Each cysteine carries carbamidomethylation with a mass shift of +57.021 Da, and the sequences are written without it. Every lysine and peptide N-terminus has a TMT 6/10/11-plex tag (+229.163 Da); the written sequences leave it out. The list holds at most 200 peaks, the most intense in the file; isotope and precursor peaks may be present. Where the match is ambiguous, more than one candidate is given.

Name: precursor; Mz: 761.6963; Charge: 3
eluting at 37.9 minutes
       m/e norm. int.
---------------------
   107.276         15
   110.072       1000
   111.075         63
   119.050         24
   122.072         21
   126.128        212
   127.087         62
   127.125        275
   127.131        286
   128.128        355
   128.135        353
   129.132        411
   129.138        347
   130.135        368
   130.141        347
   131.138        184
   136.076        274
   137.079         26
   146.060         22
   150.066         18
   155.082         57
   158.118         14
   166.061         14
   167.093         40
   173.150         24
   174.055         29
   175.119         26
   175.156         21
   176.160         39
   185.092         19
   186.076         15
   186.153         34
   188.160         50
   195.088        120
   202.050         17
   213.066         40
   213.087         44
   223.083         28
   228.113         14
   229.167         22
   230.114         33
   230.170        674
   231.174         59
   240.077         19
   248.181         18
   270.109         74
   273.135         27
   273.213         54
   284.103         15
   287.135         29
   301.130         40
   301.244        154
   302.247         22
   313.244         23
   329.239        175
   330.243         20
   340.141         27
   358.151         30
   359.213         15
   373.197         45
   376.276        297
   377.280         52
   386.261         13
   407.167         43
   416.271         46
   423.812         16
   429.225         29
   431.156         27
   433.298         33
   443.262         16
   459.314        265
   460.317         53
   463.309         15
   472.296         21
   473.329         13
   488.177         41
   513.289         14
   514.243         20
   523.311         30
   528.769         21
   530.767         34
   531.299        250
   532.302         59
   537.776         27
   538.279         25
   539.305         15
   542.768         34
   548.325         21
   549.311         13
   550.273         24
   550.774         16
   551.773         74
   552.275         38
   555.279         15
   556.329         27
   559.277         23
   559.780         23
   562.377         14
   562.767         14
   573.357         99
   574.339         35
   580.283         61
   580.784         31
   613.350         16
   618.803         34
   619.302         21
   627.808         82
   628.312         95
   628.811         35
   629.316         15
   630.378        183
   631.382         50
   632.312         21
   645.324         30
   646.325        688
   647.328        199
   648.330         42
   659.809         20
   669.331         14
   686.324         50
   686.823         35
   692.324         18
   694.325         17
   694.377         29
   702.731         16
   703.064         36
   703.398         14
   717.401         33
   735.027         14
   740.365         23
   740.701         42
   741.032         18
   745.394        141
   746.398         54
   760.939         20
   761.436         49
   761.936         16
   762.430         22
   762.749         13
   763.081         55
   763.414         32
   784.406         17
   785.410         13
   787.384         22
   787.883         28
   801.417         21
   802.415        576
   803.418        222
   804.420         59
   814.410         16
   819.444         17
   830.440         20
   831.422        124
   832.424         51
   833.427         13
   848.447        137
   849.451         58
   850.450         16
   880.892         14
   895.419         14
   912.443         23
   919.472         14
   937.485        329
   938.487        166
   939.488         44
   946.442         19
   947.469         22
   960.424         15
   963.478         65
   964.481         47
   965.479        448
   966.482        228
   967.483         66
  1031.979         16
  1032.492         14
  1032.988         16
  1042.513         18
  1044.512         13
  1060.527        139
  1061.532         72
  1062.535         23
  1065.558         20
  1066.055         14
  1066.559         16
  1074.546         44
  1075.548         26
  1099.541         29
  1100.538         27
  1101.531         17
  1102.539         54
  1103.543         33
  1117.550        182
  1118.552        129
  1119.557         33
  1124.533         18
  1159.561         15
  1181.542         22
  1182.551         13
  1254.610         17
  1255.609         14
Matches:
- VSDDVGYHGPDW[Dioxidation]GNM[Oxidation]K | strong
Mods: dioxidation on W12 and oxidation on M15
Precursor mass error: -0.4 ppm
Backbone bonds with an ion: 14 of 15
Protein's organism: Mus musculus
Matched peaks: imm. H at 110.072 | imm. H iso1 at 111.075 | tag reporter at 126.128 | int GP-28 at 127.087 | tag reporter at 127.125 | tag reporter at 127.131 | tag reporter at 128.128 | tag reporter at 128.135 | tag reporter at 129.132 | tag reporter at 129.138 | tag reporter at 130.135 | tag reporter at 130.141 | tag reporter at 131.138 | imm. Y at 136.076 | imm. Y iso1 at 137.079 | int GP at 155.082 | int HG-28 at 167.093 | int PD-28 at 185.092 | int HG at 195.088 | int PD at 213.087 | whole tag at 230.170 | whole tag iso1 at 231.174 | int GPD at 270.109 | int YH-28 at 273.135 | int YH at 301.130 | a1 at 301.244 | a1 iso1 at 302.247 | b1 at 329.239 | b1 iso1 at 330.243 | int GYH at 358.151 | y1 at 376.276 | y1 iso1 at 377.280 | int HGPD at 407.167 | b2 at 416.271 | int PDW[Dioxidation] at 431.156 | y2-64 at 459.314 | y2-64 iso1 at 460.317 | int GPDW[Dioxidation] at 488.177 | b3-18 at 513.289 | y6(2+) at 514.243 | y2 at 523.311 | y7-64(2+) at 530.767 | b3 at 531.299 | b3 iso1 at 532.302 | b8-18(2+) at 542.768 | b8(2+) at 551.773 | b8(2+) iso1 at 552.275 | y7(2+) at 562.767 | y3-64 at 573.357 | b9(2+) at 580.283 | b9(2+) iso1 at 580.784 | y9-64(2+) at 627.808 | b4-18 at 628.312 | b4-18 iso1 at 629.316 | y4-64 at 630.378 | y4-64 iso1 at 631.382 | b4 at 646.325 | b4 iso1 at 647.328 | b4 iso2 at 648.330 | y9(2+) at 659.809 | b11(2+) at 686.324 | b11(2+) iso1 at 686.823 | y4 at 694.377 | a5 at 717.401 | precursor-64(3+) at 740.365 | precursor-64(3+) iso1 at 740.701 | precursor-64(3+) iso2 at 741.032 | b5 at 745.394 | b5 iso1 at 746.398 | b6-18 at 784.406 | b6-18 iso1 at 785.410 | b6 at 802.415 | b6 iso1 at 803.418 | b6 iso2 at 804.420 | y5-64 at 848.447 | y5-64 iso1 at 849.451 | y5-64 iso2 at 850.450 | b14(2+) at 880.892 | y5-17 at 895.419 | y5 at 912.443 | a7 at 937.485 | a7 iso1 at 938.487 | a7 iso2 at 939.488 | b7-18 at 947.469 | y6-64 at 963.478 | y6-64 iso1 at 964.481 | b7 at 965.479 | b7 iso1 at 966.482 | b7 iso2 at 967.483 | y7-64 at 1060.527 | y7-64 iso1 at 1061.532 | y7-64 iso2 at 1062.535 | a8 at 1074.546 | a8 iso1 at 1075.548 | b8 at 1102.539 | b8 iso1 at 1103.543 | y8-64 at 1117.550 | y8-64 iso1 at 1118.552 | y8-64 iso2 at 1119.557 | y7 at 1124.533 | b9 at 1159.561 | y8 at 1181.542 | y8 iso1 at 1182.551 | y9-64 at 1254.610 | y9-64 iso1 at 1255.609

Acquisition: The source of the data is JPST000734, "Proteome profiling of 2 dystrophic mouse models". The origin of the sample is Mus musculus. Sample details: strain: C57BL/6 background; material: tibialis anterior muscle; health: mixed: healthy and Duchenne muscular dystrophy models; time: 16 weeks of age; multiplexed genotypes: wild type, mdx, mdx52 (3 mice each); fraction: IEF fraction 35. Digestion enzyme: trypsin. Note that the data were acquired on Q Exactive with HCD fragmentation.